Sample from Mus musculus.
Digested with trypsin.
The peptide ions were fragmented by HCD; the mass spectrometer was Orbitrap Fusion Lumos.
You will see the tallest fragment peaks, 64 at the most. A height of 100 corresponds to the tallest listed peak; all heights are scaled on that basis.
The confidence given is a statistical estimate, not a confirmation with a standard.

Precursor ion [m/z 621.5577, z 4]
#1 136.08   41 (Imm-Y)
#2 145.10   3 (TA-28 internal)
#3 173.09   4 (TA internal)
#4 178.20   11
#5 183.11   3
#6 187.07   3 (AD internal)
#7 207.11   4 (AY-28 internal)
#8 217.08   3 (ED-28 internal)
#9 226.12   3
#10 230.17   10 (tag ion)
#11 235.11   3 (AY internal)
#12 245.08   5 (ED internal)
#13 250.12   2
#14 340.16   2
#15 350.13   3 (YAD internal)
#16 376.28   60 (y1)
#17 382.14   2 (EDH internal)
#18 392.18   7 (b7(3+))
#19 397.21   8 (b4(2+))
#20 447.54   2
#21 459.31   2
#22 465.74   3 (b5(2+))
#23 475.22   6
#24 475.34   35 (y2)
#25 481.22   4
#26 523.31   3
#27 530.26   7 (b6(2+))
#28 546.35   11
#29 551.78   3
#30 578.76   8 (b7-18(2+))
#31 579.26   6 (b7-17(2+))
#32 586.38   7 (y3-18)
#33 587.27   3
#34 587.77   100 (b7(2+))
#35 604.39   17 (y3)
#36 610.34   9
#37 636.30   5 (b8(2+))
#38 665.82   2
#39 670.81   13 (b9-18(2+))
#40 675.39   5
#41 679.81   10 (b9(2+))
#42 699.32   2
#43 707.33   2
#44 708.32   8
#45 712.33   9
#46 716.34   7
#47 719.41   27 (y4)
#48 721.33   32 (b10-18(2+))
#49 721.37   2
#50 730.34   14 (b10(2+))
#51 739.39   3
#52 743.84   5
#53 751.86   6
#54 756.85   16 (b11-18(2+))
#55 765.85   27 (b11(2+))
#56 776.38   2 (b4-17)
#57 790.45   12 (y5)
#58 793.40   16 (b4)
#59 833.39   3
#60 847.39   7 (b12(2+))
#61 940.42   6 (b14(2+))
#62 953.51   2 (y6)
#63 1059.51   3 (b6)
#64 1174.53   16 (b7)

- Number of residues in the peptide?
  The peptide is 17 residues long.

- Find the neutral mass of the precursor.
  2482.202 Da, calculated as (m/z − 1.00728) × 4.

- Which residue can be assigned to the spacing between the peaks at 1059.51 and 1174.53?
  The observed gap, 115.02, agrees with the residue mass of aspartate (D), 115.03.

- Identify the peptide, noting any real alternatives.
  (tmt)-YREDHEDPSTAYADEVK(tmt)
ID confidence: confident

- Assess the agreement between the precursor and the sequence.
  Calc. m/z 621.5577, error 0.0 ppm.

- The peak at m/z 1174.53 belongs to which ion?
  What appears at m/z 1174.53 is b7, namely the first 7 residues (YREDHED), charge 1+.

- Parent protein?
  Ethanolamine-phosphate phospho-lyase (Etnppl, Q8BWU8), residues 178 to 194.